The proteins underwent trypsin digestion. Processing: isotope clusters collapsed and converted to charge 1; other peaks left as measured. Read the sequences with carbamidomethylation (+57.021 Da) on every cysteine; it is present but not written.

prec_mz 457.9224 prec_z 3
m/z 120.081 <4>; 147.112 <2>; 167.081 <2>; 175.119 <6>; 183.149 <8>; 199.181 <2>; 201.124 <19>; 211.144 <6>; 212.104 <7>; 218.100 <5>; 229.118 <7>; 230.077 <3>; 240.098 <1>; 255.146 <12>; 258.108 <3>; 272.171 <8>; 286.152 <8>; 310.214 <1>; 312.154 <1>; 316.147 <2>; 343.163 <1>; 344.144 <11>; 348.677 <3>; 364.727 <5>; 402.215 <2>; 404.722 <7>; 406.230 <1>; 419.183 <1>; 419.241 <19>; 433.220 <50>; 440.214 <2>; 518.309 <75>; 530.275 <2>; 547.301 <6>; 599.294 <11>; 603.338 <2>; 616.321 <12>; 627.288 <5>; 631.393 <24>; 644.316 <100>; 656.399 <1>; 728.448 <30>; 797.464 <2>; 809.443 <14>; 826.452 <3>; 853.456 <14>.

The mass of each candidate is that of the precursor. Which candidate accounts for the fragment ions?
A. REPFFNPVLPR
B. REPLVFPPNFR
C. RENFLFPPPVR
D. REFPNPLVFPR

D = REFPNPLVFPR.

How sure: 99%
Annotation: 120.081 [imm F] | 175.119 [y1] | 183.149 [PL-28 internal] | 211.144 [PL internal] | 212.104 [PN internal] | 255.146 [y2-17] | 272.171 [y2] | 286.152 [b2] | 310.214 [PLV internal] | 364.727 [y6^2] | 402.215 [y3-17] | 419.241 [y3] | 433.220 [b3] | 518.309 [y4] | 530.275 [b4] | 616.321 [a5] | 627.288 [b5-17] | 631.393 [y5] | 644.316 [b5] | 728.448 [y6]